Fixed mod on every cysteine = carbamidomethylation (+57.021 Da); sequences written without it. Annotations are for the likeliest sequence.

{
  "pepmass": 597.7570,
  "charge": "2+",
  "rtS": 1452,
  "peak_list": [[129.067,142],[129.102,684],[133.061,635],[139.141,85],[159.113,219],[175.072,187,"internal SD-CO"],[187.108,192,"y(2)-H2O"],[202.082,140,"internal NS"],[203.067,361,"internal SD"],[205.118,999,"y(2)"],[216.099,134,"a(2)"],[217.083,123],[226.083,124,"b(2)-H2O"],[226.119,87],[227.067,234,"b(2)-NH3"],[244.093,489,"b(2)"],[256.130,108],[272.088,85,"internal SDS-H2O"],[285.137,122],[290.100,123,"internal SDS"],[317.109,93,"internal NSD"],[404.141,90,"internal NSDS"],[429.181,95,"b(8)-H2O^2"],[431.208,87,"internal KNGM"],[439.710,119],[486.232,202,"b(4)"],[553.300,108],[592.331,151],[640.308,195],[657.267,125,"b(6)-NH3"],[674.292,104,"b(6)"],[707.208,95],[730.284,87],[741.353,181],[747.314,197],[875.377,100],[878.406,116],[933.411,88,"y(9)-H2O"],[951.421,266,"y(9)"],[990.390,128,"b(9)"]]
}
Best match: DQKNGMNSDSV
Certainty: confident
Mods: none | Calculated monoisotopic mass: 1193.4983 Da | Mass error: +1.0 ppm | Cleavages seen: 4 of 10 | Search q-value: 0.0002 | Protein: Histone deacetylase complex subunit SAP30 homolog (LOC113508515, A0A7E5X2H6) | Location: 170-180 | Protein's organism: Trichoplusia ni | Residues whose order the peaks leave open: D1-Q2, K3-N4, G5-M6, N7-D9, S10-V11

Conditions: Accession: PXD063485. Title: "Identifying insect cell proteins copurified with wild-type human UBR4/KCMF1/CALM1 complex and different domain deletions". The biological material was derived from Trichoplusia ni. Experimental condition: strain: High Five cells; material: purified recombinant human UBR4/KCMF1/CALM1 complex with copurified insect proteins; extract: HisTrap affinity and size-exclusion purification. The proteins underwent Asp-N digestion. Spectra were recorded on Orbitrap Exploris 480 using HCD fragmentation.